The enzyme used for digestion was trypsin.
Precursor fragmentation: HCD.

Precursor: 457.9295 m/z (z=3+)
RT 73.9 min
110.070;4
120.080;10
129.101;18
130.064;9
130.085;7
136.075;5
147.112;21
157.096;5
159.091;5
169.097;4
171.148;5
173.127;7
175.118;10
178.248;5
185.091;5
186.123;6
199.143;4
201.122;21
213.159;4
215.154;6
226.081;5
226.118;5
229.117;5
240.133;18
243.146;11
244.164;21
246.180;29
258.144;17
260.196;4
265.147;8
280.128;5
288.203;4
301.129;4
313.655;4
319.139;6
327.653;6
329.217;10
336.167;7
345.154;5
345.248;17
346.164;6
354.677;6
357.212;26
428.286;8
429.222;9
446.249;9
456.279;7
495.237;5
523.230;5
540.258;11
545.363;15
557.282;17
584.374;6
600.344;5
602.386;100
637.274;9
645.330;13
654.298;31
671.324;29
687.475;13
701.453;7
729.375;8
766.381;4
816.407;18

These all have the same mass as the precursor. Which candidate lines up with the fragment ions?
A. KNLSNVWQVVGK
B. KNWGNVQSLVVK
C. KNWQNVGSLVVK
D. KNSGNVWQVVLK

C

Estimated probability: 99%
Peak labels: 147.112 is y1, 246.180 is y2, 345.248 is y3, 173.127 is y3^2, 545.363 is y5, 602.386 is y6, 701.453 is y7, 243.146 is b2, 429.222 is b3, 557.282 is b4, 671.324 is b5, 336.167 is b5^2, 129.101 is y1-18, 130.085 is y1-17, 584.374 is y6-18, 226.118 is b2-17, 540.258 is b4-17, 654.298 is b5-17, 327.653 is b5-17^2, 157.096 is int(VG), 171.148 is int(VV-28), 199.143 is int(VV), 201.122 is int(SL), 213.159 is int(LV), 240.133 is int(GSL-18), 258.144 is int(GSL), 301.129 is int(NW), 357.212 is int(VGSL), 159.091 is imm(W)